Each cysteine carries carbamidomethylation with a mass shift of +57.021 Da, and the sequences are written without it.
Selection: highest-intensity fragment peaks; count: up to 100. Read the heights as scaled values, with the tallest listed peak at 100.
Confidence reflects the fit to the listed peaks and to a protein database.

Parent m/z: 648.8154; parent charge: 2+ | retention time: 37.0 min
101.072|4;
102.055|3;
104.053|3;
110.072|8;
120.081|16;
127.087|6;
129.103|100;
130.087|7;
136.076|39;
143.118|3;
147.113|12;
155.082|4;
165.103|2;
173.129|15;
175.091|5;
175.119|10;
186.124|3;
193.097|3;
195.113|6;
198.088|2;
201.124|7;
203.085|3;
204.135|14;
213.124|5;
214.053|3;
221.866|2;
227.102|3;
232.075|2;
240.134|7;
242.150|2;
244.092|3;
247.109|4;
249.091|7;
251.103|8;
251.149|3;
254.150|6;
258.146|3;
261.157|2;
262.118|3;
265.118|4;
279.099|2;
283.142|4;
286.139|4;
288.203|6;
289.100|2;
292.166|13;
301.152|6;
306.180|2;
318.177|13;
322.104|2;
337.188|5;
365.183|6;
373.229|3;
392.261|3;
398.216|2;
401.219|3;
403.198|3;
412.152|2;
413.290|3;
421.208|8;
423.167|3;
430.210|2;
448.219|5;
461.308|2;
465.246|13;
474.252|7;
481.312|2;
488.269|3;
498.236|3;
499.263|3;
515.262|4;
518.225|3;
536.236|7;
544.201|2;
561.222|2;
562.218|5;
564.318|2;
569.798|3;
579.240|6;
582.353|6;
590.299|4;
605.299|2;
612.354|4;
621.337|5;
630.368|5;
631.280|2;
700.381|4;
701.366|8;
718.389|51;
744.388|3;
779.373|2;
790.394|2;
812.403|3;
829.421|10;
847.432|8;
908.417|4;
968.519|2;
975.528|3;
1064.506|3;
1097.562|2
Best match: (carb)-DYKEPGVFNGK (0.99)
Modified residues: carbamylation on the N-terminus | Molecular formula: C58H85N15O19 | Calculated monoisotopic mass: 1295.6146 Da | Explained intensity: 56% | Cleavages seen: 10 of 10 | Taxon: Homo sapiens
What each peak is: 147.11 (y1), 204.14 (y2), 318.18 (y3), 465.25 (y4), 564.32 (y5), 621.34 (y6), 718.39 (y7), 847.43 (y8), 975.53 (y9), 488.27 (y9++), 569.80 (y10++), 322.10 (b2), 579.24 (b4), 129.10 (y1-H2O), 130.09 (y1-NH3), 186.12 (y2-H2O), 301.15 (y3-NH3), 448.22 (y4-NH3), 701.37 (y7-NH3), 829.42 (y8-H2O), 562.22 (b4-NH3), 254.15 (internal PGV), 401.22 (internal PGVF), 403.20 (internal YKE-H2O), 421.21 (internal YKE), 515.26 (internal PGVFN), 102.06 (E immonium), 120.08 (F immonium), 136.08 (Y immonium)

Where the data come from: The sample material stems from Homo sapiens. Recorded for this sample: material: liver tissue; method: LC-MS/MS, Q Exactive HF. Peptides were produced with trypsin as the protease. The data were collected using HCD fragmentation.